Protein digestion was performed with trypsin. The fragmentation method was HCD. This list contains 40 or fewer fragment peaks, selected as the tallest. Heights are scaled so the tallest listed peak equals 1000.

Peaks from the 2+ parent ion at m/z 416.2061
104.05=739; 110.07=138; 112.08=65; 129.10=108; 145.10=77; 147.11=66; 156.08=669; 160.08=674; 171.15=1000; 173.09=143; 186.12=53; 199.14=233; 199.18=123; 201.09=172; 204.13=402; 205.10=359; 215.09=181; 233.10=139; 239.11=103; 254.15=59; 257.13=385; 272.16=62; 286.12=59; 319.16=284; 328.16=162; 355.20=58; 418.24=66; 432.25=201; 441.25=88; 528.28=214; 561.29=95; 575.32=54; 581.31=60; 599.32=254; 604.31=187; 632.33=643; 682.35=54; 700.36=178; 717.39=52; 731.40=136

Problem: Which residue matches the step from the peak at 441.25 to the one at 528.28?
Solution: The distance between the peaks is 87.03, which fits the residue mass of serine (S), 87.03.

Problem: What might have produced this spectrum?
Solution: MTASLATH
Reliability: 99%
Competing matches: none

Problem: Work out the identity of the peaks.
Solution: 104.05 = imm(M) | 110.07 = imm(H) | 145.10 = internal-TA-CO | 156.08 = y1 | 173.09 = internal-TA | 205.10 = a2 | 215.09 = b2-H2O | 233.10 = b2 | 239.11 = y2-H2O | 254.15 = internal-ASL-H2O | 257.13 = y2 | 272.16 = internal-ASL | 286.12 = b3-H2O | 328.16 = y3 | 441.25 = y4 | 528.28 = y5 | 581.31 = y6-H2O | 599.32 = y6 | 682.35 = y7-H2O | 700.36 = y7

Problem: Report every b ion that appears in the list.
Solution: b2.